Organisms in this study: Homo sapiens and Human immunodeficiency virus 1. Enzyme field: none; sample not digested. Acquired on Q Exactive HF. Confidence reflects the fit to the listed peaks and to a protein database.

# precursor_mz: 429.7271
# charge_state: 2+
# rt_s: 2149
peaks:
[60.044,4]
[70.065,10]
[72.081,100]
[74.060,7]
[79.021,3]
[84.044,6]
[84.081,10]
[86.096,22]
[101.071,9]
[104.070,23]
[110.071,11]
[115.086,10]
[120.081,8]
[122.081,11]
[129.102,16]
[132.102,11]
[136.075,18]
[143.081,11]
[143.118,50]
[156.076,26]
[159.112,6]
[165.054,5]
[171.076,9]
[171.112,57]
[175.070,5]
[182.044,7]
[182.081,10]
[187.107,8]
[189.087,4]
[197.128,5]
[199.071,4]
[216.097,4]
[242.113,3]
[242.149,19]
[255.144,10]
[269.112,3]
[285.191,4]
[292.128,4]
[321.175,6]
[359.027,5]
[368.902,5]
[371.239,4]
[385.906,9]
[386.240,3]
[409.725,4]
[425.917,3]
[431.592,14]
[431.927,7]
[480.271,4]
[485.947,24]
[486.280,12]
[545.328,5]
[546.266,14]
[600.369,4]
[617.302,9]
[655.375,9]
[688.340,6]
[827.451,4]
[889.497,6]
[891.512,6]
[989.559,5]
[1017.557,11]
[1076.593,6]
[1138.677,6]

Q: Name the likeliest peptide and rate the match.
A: VAAAGAYVH (99%)

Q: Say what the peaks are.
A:
* 156.08 = y1
* 255.14 = y2
* 546.27 = y5
* 617.30 = y6
* 688.34 = y7
* 171.11 = b2
* 242.15 = b3
* 143.12 = a2
* 115.09 = internal AA-CO
* 143.08 = internal AA
* 292.13 = internal GAY
* 72.08 = Imm-V
* 110.07 = Imm-H
* 136.08 = Imm-Y

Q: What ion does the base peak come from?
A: m/z 72.081 = Imm-V; the immonium ion of valine.

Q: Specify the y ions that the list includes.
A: y1, y2, y5, y6 and y7.